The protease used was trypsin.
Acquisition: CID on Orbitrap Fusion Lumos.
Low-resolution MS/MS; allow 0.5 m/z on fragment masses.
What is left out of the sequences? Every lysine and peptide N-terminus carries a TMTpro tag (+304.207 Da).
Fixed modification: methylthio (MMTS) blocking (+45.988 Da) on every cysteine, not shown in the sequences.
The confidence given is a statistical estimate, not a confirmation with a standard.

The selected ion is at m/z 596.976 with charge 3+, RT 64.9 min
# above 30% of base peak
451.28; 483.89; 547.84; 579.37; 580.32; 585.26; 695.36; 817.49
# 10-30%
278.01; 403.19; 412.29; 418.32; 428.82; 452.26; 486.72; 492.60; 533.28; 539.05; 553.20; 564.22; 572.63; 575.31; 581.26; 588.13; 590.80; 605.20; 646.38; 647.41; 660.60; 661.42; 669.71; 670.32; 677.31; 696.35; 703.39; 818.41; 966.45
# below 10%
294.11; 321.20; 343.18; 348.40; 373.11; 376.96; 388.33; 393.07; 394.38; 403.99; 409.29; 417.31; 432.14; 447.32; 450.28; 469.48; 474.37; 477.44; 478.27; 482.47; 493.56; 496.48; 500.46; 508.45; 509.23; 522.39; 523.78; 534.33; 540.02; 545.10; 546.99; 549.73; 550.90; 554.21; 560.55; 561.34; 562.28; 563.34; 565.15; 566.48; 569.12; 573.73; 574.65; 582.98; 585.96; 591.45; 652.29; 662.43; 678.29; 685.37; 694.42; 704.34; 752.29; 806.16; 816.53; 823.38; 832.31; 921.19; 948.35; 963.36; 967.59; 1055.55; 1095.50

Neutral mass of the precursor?
1787.906 Da, the result of (m/z minus 1.00728) times 3.

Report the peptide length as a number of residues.
Length: 10 residues.

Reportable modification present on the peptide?
No, none.

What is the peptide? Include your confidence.
IDLGNCQDEK (0.99)

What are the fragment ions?
451.28	y1
580.32	y2
695.36	y3
823.38	y4
412.29	y4++
486.72	y5++
418.32	b1
533.28	b2
646.38	b3
703.39	b4
817.49	b5
409.29	b5++
966.45	b6
483.89	b6++
547.84	b7++
605.20	b8++
669.71	b9++
685.37	b4-H2O
677.31	y3-H2O or y9-H2O++
452.26	y1 isotope
534.33	b2 isotope
581.26	y2 isotope
647.41	b3 isotope
696.35	y3 isotope
704.34	b4 isotope
818.41	b5 isotope
967.59	b6 isotope

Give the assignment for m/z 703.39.
What appears at m/z 703.39 is b4, namely the first 4 residues (IDLG), charge 1+.

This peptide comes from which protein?
LIM and calponin homology domains-containing protein 1 (LIMCH1, Q9UPQ0), residues 858 to 867.